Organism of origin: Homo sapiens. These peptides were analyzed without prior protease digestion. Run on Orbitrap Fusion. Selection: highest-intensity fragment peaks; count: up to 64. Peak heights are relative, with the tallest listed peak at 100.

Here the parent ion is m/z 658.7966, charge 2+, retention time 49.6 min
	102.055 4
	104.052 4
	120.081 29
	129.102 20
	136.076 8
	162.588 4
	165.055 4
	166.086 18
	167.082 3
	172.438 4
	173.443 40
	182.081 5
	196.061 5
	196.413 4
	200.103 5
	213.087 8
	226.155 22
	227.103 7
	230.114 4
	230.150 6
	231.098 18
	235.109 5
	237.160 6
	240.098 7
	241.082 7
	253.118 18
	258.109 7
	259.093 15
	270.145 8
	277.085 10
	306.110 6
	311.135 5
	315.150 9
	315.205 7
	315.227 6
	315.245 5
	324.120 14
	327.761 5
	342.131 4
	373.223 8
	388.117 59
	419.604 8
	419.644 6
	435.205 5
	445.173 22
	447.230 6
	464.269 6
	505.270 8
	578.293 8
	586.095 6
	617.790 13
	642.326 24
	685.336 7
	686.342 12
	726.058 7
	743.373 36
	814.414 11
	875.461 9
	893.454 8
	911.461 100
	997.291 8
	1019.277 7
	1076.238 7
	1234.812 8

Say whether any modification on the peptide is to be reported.
Affirmative: oxidation on M3.

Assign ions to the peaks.
y1: 166.09
y2: 253.12
y6: 642.33
y7: 743.37
y8: 814.41
y9: 911.46
b2: 259.09
y2-H2O: 235.11
y9-H2O: 893.45
y9-H2O 2+: 447.23
b2-H2O: 241.08
b3-CH4SO: 342.13
b3-H2O: 388.12
a1: 102.06
a2: 231.10
internal-TK: 230.15
internal-PAT: 270.15
internal-EM[Oxidation]: 277.09
internal-EM[Oxidation]PA: 445.17
imm(M): 104.05
imm(F): 120.08

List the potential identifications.
EEM[Oxidation]PATKGGFSF
ID confidence: confident